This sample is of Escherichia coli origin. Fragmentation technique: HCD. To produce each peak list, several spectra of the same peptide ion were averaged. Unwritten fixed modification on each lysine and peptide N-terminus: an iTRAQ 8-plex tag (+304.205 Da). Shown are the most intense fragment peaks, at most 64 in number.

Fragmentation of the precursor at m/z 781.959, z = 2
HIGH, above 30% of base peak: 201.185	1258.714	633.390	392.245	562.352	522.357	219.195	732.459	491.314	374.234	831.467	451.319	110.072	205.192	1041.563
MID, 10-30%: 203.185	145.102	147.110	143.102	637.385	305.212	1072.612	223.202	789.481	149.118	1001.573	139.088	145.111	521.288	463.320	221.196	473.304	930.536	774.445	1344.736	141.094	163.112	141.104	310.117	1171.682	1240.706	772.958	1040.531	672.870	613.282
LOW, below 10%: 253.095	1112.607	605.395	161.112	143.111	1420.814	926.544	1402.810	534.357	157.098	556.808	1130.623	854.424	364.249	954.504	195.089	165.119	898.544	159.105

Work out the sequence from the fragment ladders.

In neutral form, the 2+ precursor at m/z 781.959 has a mass of 1561.903 Da.

y series read C-terminus first; origin at water plus a proton (19.018):
y1 451.319: +432.301 = K(+304.21)
y2 522.357: +71.038 = A
y3 637.385: +115.028 = D
y4 774.445: +137.060 = H
y5 831.467: +57.022 = G
y6 930.536: +99.069 = V
y7 1001.573: +71.037 = A
y8 1072.612: +71.039 = A
y9 1171.682: +99.070 = V
Subtract the last y ion from the whole peptide (MH+): 391.23 = S with the terminal +304.21

Reading from the N-terminal end, the b series starts at a proton (1.007):
b1 392.245: +391.238 = S with the terminal +304.21
b2 491.314: +99.069 = V
b3 562.352: +71.038 = A
b4 633.390: +71.038 = A
b5 732.459: +99.069 = V
b6 789.481: +57.022 = G
b7 926.544: +137.063 = H
b8 1041.563: +115.019 = D
b9 1112.607: +71.044 = A
From the last b ion to the whole peptide (MH+ - H2O): 432.29 = K(+304.21)

Record: peptide SVAAVGHDAK, matched; mass 1561.904 Da, calculated.

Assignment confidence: near certain
Interpreted peaks:
immonium H	110.07
int. VG	157.10
int. GH	195.09
int. HD	253.10
whole tag	305.21
int. GHD	310.12
a1	364.25
b1	392.25
y1	451.32
a2	463.32
b2-H2O	473.30
b2	491.31
b8^2	521.29
y2	522.36
a3	534.36
b9^2	556.81
b3	562.35
a4	605.40
b4	633.39
y3	637.39
b5	732.46
precursor-H2O^2	772.96
y4	774.45
b6	789.48
y5	831.47
a7	898.54
b7	926.54
y6	930.54
y7	1001.57
b8	1041.56
y8	1072.61
b9	1112.61
y9	1171.68